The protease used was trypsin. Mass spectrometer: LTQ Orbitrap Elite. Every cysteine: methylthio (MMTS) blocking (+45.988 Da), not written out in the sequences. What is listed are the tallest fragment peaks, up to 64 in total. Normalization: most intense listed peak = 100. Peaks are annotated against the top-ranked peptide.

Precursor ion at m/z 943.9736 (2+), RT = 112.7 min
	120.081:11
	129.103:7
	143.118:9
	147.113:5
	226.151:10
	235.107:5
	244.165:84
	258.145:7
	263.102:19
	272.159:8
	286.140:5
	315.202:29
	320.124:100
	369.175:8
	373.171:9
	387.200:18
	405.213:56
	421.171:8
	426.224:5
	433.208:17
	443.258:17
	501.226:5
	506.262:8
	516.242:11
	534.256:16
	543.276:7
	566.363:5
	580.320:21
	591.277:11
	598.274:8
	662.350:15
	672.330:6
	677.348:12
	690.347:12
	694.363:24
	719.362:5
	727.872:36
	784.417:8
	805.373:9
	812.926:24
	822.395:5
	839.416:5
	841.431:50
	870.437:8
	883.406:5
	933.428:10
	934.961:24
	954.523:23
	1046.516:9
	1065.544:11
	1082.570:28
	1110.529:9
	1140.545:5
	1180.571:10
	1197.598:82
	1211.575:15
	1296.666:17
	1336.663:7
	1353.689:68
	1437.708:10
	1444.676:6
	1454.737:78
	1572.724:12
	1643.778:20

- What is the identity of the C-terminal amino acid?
  K = lysine.

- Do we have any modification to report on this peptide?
  None.

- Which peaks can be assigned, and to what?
  120.081 -> Imm-F, 129.103 -> y1-H2O, 147.113 -> y1, 235.107 -> a2, 244.165 -> y2, 258.145 -> internal TGV, 263.102 -> b2, 272.159 -> internal GIT, 286.140 -> internal DGI, 315.202 -> y3, 320.124 -> b3, 373.171 -> internal TGVD, 405.213 -> a4, 433.208 -> b4, 443.258 -> y4, 506.262 -> a5, 516.242 -> b5-H2O, 534.256 -> b5, 580.320 -> y5, 591.277 -> b6, 662.350 -> a7, 672.330 -> b7-H2O, 677.348 -> y12^2, 690.347 -> b7, 694.363 -> y6, 719.362 -> y13-NH3^2, 727.872 -> y13^2, 784.417 -> y14^2, 805.373 -> b8, 812.926 -> y15^2, 822.395 -> b15^2, 841.431 -> y7, 870.437 -> y16^2, 933.428 -> b9, 934.961 -> precursor-H2O^2, 954.523 -> y8, 1046.516 -> b10, 1065.544 -> y9-NH3, 1082.570 -> y9, 1180.571 -> y10-NH3, 1197.598 -> y10, 1296.666 -> y11, 1336.663 -> y12-NH3, 1353.689 -> y12, 1437.708 -> y13-NH3, 1444.676 -> b13, 1454.737 -> y13, 1643.778 -> b15

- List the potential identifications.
  FDGITGVDQIFNHQAPK
Estimated confidence: very high, 99%